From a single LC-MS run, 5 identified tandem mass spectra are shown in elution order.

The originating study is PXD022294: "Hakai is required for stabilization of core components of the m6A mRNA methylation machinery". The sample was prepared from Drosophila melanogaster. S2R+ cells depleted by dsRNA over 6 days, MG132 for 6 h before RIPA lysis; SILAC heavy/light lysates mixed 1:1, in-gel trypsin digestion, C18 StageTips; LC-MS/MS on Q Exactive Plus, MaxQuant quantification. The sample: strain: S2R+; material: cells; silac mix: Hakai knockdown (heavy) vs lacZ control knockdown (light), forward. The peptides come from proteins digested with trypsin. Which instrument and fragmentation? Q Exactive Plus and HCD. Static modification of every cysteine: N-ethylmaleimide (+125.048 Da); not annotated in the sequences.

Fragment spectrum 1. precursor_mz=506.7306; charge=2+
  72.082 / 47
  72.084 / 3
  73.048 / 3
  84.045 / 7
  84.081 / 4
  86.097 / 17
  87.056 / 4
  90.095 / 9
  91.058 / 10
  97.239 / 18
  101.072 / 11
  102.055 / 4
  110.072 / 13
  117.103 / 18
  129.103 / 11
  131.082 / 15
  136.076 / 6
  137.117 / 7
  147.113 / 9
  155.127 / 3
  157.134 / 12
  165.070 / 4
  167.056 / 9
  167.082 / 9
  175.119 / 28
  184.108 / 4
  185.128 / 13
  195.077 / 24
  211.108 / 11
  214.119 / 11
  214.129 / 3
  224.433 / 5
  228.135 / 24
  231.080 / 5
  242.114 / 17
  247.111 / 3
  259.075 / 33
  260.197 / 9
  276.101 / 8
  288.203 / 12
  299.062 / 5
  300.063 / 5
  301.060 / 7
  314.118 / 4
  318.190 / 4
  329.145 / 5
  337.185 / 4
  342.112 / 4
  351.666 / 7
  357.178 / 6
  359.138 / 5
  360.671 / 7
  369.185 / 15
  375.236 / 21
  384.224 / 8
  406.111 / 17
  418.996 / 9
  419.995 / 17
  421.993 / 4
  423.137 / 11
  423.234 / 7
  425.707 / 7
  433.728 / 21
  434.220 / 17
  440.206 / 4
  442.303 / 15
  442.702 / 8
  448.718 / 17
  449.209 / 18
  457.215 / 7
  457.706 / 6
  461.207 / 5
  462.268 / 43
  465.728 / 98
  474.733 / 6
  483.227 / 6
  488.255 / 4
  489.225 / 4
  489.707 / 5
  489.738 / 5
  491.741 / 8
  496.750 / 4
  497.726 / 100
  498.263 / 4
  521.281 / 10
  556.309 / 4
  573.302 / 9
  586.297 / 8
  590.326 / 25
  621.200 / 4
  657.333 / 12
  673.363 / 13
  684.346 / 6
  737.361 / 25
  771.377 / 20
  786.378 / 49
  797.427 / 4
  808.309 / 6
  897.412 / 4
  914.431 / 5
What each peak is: 175.119: y1 +R; 288.203: y2 +L; 375.236: y3 +S; 462.268: y4 +S; 590.326: y5 +Q; 737.361: y6 +M[+15.9949]; 369.185: y6^2; 442.702: y7^2 +M[+15.9949]; 276.101: b2 +QM[+15.9949]; 423.137: b3 +M[+15.9949]; 573.302: y5-17; 673.363: y6-64; 337.185: y6-64^2; 360.671: y6-17^2; 259.075: b2-17; 359.138: b3-64; 406.111: b3-17; 621.200: b5-17; 101.072: a1; 474.733: precursor-64^2; 497.726: precursor-18^2; 84.045: imm(Q-17); 86.097: imm(L/I)
Top hit: QM[+15.9949]M[+15.9949]QSSLR, 99%
Calculated monoisotopic mass: 1011.4478 Da
Explained intensity: 34%
Backbone bonds with an ion: 7 of 7
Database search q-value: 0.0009
Protein match: asparaginase (CG-6428, Q9W4N6)

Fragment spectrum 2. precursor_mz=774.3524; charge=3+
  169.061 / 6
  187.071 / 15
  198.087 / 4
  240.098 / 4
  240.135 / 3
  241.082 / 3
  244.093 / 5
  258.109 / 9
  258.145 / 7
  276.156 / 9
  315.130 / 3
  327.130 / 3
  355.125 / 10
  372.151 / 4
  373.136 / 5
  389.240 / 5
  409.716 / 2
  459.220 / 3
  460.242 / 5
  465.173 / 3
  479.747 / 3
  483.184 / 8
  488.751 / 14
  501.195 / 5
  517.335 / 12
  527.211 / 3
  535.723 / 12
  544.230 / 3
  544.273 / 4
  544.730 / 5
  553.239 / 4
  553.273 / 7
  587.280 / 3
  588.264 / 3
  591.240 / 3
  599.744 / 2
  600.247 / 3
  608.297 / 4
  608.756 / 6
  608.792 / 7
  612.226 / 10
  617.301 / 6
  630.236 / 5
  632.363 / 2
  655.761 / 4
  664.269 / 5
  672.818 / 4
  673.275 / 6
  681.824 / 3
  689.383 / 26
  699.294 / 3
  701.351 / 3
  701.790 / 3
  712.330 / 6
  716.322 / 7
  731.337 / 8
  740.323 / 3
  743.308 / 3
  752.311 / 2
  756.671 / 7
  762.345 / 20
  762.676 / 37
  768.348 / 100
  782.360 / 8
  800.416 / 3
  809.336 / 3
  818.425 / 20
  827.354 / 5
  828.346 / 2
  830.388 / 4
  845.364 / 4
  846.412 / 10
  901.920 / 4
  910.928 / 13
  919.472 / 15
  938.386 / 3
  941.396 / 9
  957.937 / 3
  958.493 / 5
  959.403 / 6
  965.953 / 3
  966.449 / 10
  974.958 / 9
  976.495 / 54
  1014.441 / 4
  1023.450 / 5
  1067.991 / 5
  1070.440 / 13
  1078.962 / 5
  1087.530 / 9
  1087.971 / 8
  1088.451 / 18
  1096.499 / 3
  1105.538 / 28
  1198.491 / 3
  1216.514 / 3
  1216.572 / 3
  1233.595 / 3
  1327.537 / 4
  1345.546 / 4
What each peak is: 276.156: y2 +EK; 389.240: y3 +I; 517.335: y4 +K; 632.363: y5 +D; 689.383: y6 +G; 818.425: y7 +E; 409.716: y7^2; 919.472: y8 +T; 460.242: y8^2; 976.495: y9 +G; 488.751: y9^2; 1105.538: y10 +E; 553.273: y10^2; 1233.595: y11 +Q; 617.301: y11^2; 681.824: y12^2 +E; 782.360: y14^2 +SN; 846.412: y15^2 +K; 910.928: y16^2 +E; 974.958: y17^2 +Q; 1067.991: y19^2 +GE; 712.330: y19^3; 1096.499: y20^2 +G; 731.337: y20^3; 187.071: b2 +EG; 244.093: b3 +G; 373.136: b4 +E; 501.195: b5 +Q; 630.236: b6 +E; 845.364: b8 +KS; 959.403: b9 +N; 1088.451: b10 +E; 544.730: b10^2; 1216.514: b11 +Q; 608.756: b11^2; 1345.546: b12 +E; 673.275: b12^2; 701.790: b13^2 +G; 752.311: b14^2 +T; 1023.450: b19^2; 1087.971: b20^2 +E; 258.145: y2-18; 800.416: y7-18; 958.493: y9-18; 479.747: y9-18^2; 1087.530: y10-18; 544.273: y10-18^2; 1216.572: y11-17; 608.297: y11-18^2; 608.792: y11-17^2; 672.818: y12-18^2; 901.920: y16-18^2; 965.953: y17-18^2; 966.449: y17-17^2; 169.061: b2-18; 355.125: b4-18; 483.184: b5-18; 612.226: b6-18; 740.323: b7-18; 827.354: b8-18; 941.396: b9-18; 1070.440: b10-18; 535.723: b10-18^2; 1198.491: b11-18; 600.247: b11-17^2; 1327.537: b12-18; 664.269: b12-18^2; 743.308: b14-18^2; 1014.441: b19-18^2; 1078.962: b20-18^2; 768.348: precursor-18^3; 240.098: internal EQ-18; 258.109: internal EQ; 315.130: internal GEQ; 372.151: internal NEQ; 459.220: internal EKSN
Top hit: EGGEQEKSNEQEGTEGDKIEK, 99%
Calculated monoisotopic mass: 2320.0303 Da
Explained intensity: 84%
Backbone bonds with an ion: 20 of 20
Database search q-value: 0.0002

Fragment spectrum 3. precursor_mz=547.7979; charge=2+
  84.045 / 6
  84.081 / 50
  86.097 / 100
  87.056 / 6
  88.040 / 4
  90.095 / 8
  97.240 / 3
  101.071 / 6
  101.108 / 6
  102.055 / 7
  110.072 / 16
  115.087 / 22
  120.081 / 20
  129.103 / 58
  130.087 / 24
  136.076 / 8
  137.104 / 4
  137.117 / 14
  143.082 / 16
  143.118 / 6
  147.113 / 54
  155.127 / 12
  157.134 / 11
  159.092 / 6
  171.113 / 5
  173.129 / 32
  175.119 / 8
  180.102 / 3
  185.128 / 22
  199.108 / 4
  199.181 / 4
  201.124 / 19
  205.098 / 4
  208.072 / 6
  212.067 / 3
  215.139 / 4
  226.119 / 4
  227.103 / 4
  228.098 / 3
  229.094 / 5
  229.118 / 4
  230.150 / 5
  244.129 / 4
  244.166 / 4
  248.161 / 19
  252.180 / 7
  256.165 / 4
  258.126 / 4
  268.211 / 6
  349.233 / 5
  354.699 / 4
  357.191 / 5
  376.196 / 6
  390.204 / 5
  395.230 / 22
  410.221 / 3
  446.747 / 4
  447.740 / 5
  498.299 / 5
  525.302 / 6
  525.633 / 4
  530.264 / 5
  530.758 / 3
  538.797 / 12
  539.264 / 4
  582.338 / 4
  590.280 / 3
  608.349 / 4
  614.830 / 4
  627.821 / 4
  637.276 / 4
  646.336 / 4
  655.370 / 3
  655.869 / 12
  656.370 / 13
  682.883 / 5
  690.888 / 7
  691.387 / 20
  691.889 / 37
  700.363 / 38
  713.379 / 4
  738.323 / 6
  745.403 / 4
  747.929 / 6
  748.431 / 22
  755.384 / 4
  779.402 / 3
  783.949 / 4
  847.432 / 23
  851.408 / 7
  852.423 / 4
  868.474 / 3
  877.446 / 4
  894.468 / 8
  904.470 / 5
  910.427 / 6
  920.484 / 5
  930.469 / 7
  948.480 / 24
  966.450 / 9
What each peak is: 147.113: y1 +K; 248.161: y2 +T; 395.230: y3 +F; 894.468: y7; 447.740: y7^2; 201.124: b2 +SI; 700.363: b6; 847.432: b7 +F; 948.480: b8 +T; 129.103: y1-18; 130.087: y1-17; 230.150: y2-18; 877.446: y7-17; 930.469: b8-18; 173.129: a2; 920.484: a8; 538.797: precursor-18^2; 84.045: imm(E-18); 84.081: imm(K-17); 86.097: imm(L/I); 88.040: imm(D); 101.108: imm(K); 102.055: imm(E); 120.081: imm(F)
Top hit: SIVREDFTK, 98%
Calculated monoisotopic mass: 1093.5768 Da
Explained intensity: 51%
Backbone bonds with an ion: 4 of 8
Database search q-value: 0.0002
Protein match: GH07286p (Dmel\CG13850, Q9VD14)

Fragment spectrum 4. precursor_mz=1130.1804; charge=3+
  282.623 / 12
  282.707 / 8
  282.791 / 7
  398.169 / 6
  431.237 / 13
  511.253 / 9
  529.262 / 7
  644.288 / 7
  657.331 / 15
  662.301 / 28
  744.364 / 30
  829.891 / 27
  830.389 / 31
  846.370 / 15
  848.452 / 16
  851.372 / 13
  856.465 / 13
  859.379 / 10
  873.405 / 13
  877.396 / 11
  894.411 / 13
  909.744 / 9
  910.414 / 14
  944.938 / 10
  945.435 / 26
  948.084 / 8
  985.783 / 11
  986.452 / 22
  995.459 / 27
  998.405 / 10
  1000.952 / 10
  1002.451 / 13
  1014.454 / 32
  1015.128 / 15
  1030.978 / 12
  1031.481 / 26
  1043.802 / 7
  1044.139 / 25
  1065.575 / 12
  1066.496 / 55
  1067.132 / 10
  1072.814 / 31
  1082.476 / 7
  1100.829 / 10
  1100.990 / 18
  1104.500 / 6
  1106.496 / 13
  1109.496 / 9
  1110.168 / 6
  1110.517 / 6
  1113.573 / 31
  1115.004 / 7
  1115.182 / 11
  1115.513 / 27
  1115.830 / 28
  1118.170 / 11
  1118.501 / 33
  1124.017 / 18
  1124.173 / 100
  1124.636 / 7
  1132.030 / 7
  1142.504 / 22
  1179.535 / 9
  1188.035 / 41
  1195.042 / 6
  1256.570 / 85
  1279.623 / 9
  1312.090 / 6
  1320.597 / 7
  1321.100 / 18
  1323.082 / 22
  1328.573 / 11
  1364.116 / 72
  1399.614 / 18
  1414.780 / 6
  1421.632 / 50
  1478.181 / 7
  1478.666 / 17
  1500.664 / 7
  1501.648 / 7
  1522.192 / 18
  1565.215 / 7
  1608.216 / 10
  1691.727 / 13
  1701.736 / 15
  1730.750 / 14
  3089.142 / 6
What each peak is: 431.237: y3 +QQR; 657.331: y5 +PE; 744.364: y6 +S; 873.405: y7 +E; 1002.451: y8 +E; 829.891: y15^2; 894.411: y16^2 +E; 944.938: y17^2 +T; 995.459: y18^2 +T; 1030.978: y19^2 +A; 1066.496: y20^2 +A; 1124.017: y21^2 +D; 1188.035: y22^2 +Q; 1256.570: y23^2 +H; 1320.597: y24^2 +Q; 1364.116: y25^2 +S; 1421.632: y26^2 +D; 1478.181: y27^2 +L; 1565.215: y29^2 +SS; 1043.802: y29^3; 1072.814: y30^3 +S; 1106.496: y31^3 +T; 662.301: b7; 877.396: b9 +SQ; 1014.454: b10 +H; 1142.504: b11 +Q; 1328.573: b13 +DA; 1399.614: b14 +A; 1500.664: b15 +T; 1730.750: b17 +TE; 1000.952: b20^2 +GGR; 1100.990: b22^2 +AE; 1323.082: b26^2; 986.452: y18-18^2; 1115.004: y21-18^2; 1179.535: y22-17^2; 1312.090: y24-17^2; 529.262: b6-18; 644.288: b7-18; 859.379: b9-18; 1124.173: precursor-18^3; 830.389: y15^2 iso1; 1031.481: y19^2 iso1; 1321.100: y24^2 iso1
Top hit: ATSSSLDSQHQDAATTEGGRAESVEESPEQQR, 99%
Calculated monoisotopic mass: 3387.5047 Da
Explained intensity: 65%
Backbone bonds with an ion: 23 of 31
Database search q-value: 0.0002
Protein match: Complex I assembly factor Egm, mitochondrial (Egm, Q5U117)

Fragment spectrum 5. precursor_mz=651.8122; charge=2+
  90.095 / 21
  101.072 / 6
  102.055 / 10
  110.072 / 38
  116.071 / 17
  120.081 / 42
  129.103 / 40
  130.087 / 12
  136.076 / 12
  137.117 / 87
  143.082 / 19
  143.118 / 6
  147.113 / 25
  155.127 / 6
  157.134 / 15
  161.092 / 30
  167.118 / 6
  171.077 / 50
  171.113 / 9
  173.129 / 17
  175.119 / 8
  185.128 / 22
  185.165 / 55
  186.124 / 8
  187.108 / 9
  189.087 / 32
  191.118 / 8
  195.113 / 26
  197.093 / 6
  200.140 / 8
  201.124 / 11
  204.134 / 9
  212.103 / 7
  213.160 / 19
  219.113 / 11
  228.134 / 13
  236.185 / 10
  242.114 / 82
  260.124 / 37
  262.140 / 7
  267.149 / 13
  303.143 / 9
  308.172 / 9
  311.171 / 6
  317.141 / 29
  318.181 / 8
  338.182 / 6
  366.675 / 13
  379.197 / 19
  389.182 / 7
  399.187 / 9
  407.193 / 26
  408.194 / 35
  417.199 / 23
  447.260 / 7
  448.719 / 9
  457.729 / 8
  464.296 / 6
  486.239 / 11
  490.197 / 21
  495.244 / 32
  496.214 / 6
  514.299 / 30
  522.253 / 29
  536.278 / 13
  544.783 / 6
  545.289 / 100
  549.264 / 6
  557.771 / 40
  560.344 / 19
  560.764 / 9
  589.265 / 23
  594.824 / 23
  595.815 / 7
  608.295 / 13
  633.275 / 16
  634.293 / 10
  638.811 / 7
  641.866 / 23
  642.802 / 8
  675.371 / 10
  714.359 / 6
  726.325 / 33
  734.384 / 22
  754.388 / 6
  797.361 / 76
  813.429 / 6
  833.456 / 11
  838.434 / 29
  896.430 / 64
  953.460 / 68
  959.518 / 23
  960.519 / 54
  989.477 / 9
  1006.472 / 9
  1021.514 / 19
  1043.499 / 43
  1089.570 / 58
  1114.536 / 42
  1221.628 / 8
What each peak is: 147.113: y1 +K; 262.140: y2 +D; 490.197: y3 +C; 589.265: y4 +V; 726.325: y5 +H; 797.361: y6 +A; 399.187: y6^2; 896.430: y7 +V; 448.719: y7^2; 1043.499: y8 +F; 522.253: y8^2; 1114.536: y9 +A; 557.771: y9^2; 608.295: y10^2 +T; 189.087: b2 +ST; 260.124: b3 +A; 407.193: b4 +F; 714.359: b7 +VAH; 813.429: b8 +V; 129.103: y1-18; 130.087: y1-17; 549.264: y9-17^2; 171.077: b2-18; 242.114: b3-18; 389.182: b4-18; 161.092: a2; 379.197: a4; 642.802: precursor-18^2; 308.172: internal VAH; 318.181: internal AFV; 110.072: imm(H); 120.081: imm(F)
Top hit: STAFVAHVCDK, 99%
Calculated monoisotopic mass: 1301.6074 Da
Explained intensity: 42%
Backbone bonds with an ion: 10 of 10
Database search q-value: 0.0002
Protein match: Apoptosis inhibitor 5 homolog (cass, Q9V431)